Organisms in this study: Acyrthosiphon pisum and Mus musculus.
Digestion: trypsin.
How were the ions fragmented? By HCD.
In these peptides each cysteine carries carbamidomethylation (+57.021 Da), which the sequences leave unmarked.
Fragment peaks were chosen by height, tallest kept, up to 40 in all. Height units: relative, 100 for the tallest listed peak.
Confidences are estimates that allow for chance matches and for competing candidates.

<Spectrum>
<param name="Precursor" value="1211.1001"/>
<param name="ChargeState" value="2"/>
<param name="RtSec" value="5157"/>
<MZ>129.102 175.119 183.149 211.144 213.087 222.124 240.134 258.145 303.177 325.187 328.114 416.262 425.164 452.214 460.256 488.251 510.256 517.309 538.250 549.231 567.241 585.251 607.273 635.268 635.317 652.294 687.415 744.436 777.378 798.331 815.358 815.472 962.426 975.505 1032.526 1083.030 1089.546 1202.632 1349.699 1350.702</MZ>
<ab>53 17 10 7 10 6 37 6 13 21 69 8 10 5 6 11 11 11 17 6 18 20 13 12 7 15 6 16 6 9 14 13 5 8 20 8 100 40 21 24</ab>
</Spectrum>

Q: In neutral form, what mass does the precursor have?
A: (m/z − 1.00728) × 2 = 2420.186 Da.

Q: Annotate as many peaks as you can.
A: 1089.546 [y12], 328.114 [int. PDD], 1202.632 [y13], 240.134 [b2-H2O], 1350.702 [y14 iso1], 1349.699 [y14], 325.187 [int. PLN], 1032.526 [y11], 585.251 [b5], 567.241 [b5-H2O], 538.250 [int. PDDPL], 175.119 [y1], 744.436 [y8], 652.294 [int. PDDPLN], 303.177 [y3], 815.472 [y9], 488.251 [int. PLNY], 517.309 [y5], 425.164 [int. PDDP], 213.087 [int. PD], 183.149 [int. PL-CO], 975.505 [y10], 416.262 [y4], 635.317 [int. PLNYF], 211.144 [int. PL], 687.415 [y7], 777.378 [b7-H2O], 258.145 [b2], 452.214 [b4-H2O]

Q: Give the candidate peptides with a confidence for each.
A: EKPDDPLNYFIGGCAGGLTLGAR
Reliability: 99%
Runners-up: none close

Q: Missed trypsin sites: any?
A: None present.

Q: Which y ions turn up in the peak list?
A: y1, y3, y4, y5, y7, y8, y9, y10, y11, y12, y13 and y14.

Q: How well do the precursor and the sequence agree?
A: Compared with the calculated m/z (1211.0970), the error amounts to +2.6 ppm.

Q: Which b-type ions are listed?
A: b2 and b5.